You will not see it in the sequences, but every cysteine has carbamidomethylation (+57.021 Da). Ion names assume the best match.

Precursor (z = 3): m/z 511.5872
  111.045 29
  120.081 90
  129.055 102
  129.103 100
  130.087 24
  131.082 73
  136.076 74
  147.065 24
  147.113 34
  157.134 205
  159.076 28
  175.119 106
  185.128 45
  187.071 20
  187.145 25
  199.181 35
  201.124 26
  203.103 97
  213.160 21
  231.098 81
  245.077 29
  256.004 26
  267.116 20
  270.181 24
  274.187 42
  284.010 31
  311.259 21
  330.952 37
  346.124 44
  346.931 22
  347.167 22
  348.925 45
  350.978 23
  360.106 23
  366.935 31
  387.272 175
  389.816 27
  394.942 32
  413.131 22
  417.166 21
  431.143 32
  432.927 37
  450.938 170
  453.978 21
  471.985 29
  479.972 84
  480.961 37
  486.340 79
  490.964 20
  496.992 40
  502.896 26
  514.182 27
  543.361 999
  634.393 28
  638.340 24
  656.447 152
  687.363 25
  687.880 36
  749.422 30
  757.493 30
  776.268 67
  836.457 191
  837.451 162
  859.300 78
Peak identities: y(1) = 175.119, y(2) = 274.187, y(3) = 387.272, y(4) = 486.340, y(5) = 543.361, y(6) = 656.447, y(7) = 757.493, b(2) = 231.098, b(3) = 346.124, b(4) = 417.166, b(5)-H2O = 514.182, b(8)-H2O = 859.300, a(2) = 203.103, int DA-CO = 159.076, int DA = 187.071, int VL = 213.160, int ED = 245.077, int IGV = 270.181, int N[+0.9840]ED = 360.106, int EDAN[+0.9840] = 431.143
Suggested sequence: TEDAN[+0.9840]EDTIGVLVR
Certainty: secure
PTMs: deamidation on N5
Molecular formula: C63H105N17O27
Monoisotopic mass: 1531.7366 Da
Precursor mass error: +2.1 ppm
Intensity explained: 48%
Cleavages seen: 10 of 13
Organism: Homo sapiens
Precursor neutral mass: 1531.740 Da
Order not fixed by the main ion series: T1-E2, N5-D7

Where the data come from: The analysed material came from Homo sapiens. Proteins were proteolysed with trypsin. The peptide ions were fragmented by HCD.